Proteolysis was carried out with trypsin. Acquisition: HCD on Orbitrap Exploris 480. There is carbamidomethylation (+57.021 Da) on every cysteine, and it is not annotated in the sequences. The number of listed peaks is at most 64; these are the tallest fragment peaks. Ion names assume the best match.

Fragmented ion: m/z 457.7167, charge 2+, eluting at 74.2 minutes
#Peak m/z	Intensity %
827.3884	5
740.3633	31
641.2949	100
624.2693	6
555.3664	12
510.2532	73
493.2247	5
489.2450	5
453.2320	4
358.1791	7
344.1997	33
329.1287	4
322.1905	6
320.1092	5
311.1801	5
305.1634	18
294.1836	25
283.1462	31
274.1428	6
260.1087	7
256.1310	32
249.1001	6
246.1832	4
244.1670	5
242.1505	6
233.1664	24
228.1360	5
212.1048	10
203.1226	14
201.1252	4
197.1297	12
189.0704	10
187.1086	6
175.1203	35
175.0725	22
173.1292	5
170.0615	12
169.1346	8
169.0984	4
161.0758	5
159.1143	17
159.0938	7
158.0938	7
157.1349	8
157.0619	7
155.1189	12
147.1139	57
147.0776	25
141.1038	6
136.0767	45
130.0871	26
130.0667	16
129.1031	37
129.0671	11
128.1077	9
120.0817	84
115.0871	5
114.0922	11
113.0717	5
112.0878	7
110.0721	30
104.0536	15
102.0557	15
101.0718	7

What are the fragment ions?
- 104.05: immonium M
- 112.09: immonium R-17
- 120.08: immonium F
- 147.08: a_2
- 157.06: b_2-18
- 158.09: y_1-17
- 159.11: internal SV-28
- 161.08: internal MG-28
- 169.10: internal SV-18
- 175.07: b_2
- 175.12: y_1
- 187.11: internal SV
- 189.07: internal MG
- 256.13: b_3-18
- 274.14: b_3
- 305.16: y_2-17
- 322.19: y_2
- 453.23: y_3
- 493.22: y_4-17
- 510.25: y_4
- 624.27: y_5-17
- 641.29: y_5
- 740.36: y_6

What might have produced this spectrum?
SSVMGMFR
How sure: firm, 99%

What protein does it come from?
Phenoloxidase subunit 1 (Q27451), residues 496 to 503 (other genes whose proteins hold it: 2).

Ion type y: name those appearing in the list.
y1, y2, y3, y4, y5 and y6.

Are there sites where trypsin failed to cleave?
Zero.